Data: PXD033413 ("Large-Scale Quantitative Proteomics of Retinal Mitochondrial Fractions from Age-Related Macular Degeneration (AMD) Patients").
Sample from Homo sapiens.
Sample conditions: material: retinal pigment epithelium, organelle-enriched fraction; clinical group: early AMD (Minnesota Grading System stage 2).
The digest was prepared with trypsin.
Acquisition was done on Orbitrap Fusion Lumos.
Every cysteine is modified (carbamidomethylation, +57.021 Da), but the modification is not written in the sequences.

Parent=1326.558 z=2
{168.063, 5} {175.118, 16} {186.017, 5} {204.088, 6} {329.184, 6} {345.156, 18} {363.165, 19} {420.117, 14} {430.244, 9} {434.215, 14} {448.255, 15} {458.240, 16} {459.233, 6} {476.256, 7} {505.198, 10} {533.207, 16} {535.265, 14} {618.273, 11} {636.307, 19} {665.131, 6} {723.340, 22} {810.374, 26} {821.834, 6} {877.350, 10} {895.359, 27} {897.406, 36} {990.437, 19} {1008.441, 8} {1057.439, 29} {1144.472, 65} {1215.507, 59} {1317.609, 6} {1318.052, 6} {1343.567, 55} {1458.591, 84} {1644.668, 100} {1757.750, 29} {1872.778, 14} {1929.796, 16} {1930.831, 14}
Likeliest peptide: FGGTICSGDIWDQASCSSSTTCVR [0.99]
Elemental formula: C107H166N32O41S3
Calculated mass: 2651.1050 Da
Explained intensity: 85%
Bond coverage: 16 of 23
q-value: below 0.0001
Species: Homo sapiens
Identified fragments:
| m/z | ion |
|---|---|
| 1644.668 | y14 |
| 1458.591 | y13 |
| 1144.472 | y10 |
| 1215.507 | y11 |
| 1343.567 | y12 |
| 897.406 | y8 |
| 1057.439 | y9 |
| 1757.750 | y15 |
| 895.359 | b9 |
| 810.374 | y7 |
| 723.340 | y6 |
| 363.165 | b4 |
| 636.307 | y5 |
| 990.437 | b10-H2O |
| 345.156 | b4-H2O |
| 175.118 | y1 |
| 458.240 | b5-H2O |
| 434.215 | y3 |
| 535.265 | y4 |
| 420.117 | int CSGD |
| 1872.778 | y16 |
| 618.273 | b6-H2O |
| 877.350 | b9-H2O |
| 1008.441 | b10 |
| 1318.052 | prec-NH3^2 |